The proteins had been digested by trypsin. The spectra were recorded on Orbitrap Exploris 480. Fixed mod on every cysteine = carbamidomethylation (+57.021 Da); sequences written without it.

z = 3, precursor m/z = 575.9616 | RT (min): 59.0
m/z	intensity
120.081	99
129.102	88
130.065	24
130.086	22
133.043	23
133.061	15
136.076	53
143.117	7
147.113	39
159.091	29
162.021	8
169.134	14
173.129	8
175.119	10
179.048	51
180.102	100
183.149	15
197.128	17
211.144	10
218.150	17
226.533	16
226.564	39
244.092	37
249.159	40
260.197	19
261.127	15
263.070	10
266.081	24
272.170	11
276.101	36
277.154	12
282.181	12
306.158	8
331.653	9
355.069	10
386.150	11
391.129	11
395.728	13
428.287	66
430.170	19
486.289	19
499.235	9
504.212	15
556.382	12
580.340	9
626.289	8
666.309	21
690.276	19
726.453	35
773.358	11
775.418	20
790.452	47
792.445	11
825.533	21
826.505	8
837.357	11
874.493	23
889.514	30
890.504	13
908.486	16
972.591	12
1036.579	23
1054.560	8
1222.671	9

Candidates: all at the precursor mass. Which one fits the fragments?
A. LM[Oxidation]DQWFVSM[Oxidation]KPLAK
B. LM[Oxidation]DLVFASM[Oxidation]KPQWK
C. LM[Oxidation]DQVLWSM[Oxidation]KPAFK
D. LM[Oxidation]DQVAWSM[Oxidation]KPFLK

Result: A, LM[Oxidation]DQWFVSM[Oxidation]KPLAK. Matched ions (b and y): 12 for A, 2 for B, 4 for C and 5 for D.

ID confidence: confident, 99%
Marked peaks: 120.081 (imm(F)), 129.102 (y(1)-H2O), 428.287 (y(4)), 790.452 (y(7)), 147.113 (y(1)), 726.453 (y(7)-CH4SO), 889.514 (y(8)), 159.091 (imm(W)), 1036.579 (y(9)), 130.086 (y(1)-NH3), 430.170 (int(DQW)), 197.128 (b(2)-CH4SO), 218.150 (y(2)), 504.212 (b(4)), 261.127 (b(2)), 395.728 (y(7)(2+)), 972.591 (y(9)-CH4SO), 282.181 (int(PLA)), 556.382 (y(5)), 837.357 (b(6)), 391.129 (int(M[Oxidation]DQ)), 773.358 (b(6)-CH4SO), 1222.671 (y(10)), 626.289 (b(5)-CH4SO)